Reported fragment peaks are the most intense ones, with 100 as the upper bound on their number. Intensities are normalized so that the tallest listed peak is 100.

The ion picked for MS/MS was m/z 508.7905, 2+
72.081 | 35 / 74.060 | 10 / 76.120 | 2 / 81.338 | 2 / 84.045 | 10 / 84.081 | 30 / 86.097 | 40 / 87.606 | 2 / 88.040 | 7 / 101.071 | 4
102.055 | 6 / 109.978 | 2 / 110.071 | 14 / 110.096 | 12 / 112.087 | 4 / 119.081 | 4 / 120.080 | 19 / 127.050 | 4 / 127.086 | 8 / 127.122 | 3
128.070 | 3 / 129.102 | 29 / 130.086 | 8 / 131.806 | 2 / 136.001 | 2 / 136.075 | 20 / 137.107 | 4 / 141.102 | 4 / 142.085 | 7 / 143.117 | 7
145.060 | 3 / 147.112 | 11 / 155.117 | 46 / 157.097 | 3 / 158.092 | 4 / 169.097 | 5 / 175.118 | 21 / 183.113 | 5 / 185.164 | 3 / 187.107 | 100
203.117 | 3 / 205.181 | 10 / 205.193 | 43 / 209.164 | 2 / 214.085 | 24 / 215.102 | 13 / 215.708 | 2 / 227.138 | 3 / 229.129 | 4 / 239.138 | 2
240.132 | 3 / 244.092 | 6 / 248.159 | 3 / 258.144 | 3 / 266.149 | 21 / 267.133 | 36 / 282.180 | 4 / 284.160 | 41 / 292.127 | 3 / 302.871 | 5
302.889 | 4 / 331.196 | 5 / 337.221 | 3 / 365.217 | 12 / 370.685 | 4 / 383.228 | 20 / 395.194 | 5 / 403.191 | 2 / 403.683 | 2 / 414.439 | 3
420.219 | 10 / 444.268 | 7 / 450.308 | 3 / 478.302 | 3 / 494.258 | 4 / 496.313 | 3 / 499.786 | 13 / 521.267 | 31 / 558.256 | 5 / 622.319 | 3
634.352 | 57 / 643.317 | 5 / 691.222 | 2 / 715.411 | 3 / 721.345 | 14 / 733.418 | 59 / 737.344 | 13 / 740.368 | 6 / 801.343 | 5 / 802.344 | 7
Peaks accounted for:
| m/z | ion |
|---|---|
| 72.081 | immonium V |
| 84.045 | immonium E-H2O |
| 84.081 | immonium K-NH3 |
| 86.097 | immonium L/I |
| 102.055 | immonium E |
| 127.122 | a1 |
| 129.102 | y1-H2O |
| 130.086 | y1-NH3 |
| 147.112 | y1 |
| 155.117 | b1 |
| 266.149 | b2-H2O |
| 267.133 | b2-NH3 |
| 284.160 | b2 |
| 365.217 | b3-H2O |
| 370.685 | b6-NH3^2 |
| 383.228 | b3 |
| 478.302 | b4-H2O |
| 496.313 | b4 |
| 499.786 | precursor-H2O^2 |
| 521.267 | y4 |
| 634.352 | y5 |
| 733.418 | y6 |
| 740.368 | b6-NH3 |
Candidate: (+26.02)-KEVLNM(+15.99)LK, 65%
Precursor neutral mass: 1015.566 Da

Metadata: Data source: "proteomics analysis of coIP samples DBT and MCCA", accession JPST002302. Sample: Mus musculus. Recorded for this sample: genotype: wild type; treatment: IgG control pull-down. Protease: trypsin. Fragment spectra were generated by HCD and measured on Q Exactive.